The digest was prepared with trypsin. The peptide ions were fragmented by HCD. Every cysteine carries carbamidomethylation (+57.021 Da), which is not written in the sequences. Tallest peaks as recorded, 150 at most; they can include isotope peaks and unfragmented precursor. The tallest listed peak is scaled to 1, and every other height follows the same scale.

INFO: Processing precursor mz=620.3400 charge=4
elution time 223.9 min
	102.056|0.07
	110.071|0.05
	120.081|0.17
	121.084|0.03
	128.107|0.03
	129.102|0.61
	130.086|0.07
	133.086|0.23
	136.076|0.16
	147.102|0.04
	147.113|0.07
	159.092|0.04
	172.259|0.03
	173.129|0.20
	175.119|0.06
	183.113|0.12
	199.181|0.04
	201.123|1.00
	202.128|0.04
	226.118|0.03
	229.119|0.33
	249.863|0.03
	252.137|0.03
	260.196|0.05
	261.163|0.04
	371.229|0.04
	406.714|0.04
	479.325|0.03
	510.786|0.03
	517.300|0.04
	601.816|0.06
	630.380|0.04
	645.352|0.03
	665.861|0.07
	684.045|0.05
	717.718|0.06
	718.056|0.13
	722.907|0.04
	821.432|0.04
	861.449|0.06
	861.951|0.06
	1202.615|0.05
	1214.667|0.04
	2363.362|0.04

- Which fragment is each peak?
  147.113 y1 | 260.196 y2 | 517.300 y4 | 630.380 y5 | 1202.615 y10 | 601.816 y10^2 | 665.861 y11^2 | 861.449 y14^2 | 684.045 y17^3 | 717.718 y18^3 | 229.119 b2 | 129.102 y1-18 | 130.086 y1-17 | 371.229 y3-17 | 201.123 a2 | 102.056 imm. E | 136.076 imm. Y | 202.128 a2 isotope | 718.056 y18^3 isotope | 861.951 y14^2 isotope

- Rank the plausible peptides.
  - DLVTSLKDYIKAEEDKLEQIK, probability 0.99

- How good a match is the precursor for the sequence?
  From the calculated m/z, 620.3389, an error of +1.8 ppm follows.

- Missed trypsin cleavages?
  The chain stayed uncut after K7, K11 and K16, which makes 3.

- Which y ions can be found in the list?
  y1, y2, y4, y5, y10, y11, y14, y17 and y18.